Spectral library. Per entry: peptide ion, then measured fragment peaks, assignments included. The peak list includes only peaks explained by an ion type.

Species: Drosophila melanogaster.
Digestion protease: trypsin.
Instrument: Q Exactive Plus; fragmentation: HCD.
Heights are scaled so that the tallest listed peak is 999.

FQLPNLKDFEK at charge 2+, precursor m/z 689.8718
101.071 85 imm. Q
102.056 56 imm. E
120.081 603 imm. F
129.102 305 y1-18
130.087 138 y1-17
147.113 229 y1
183.149 52 LP-28 internal
211.144 45 LP internal
248.139 41 a2
259.108 147 b2-17
276.134 999 b2
325.187 51 LPN internal
389.219 138 b3
423.224 42 y3
495.767 143 y8^2
552.310 155 y9^2
568.310 41 PNLKD internal
779.429 48 y6
990.526 710 y8
Assignment confidence: confident, 99%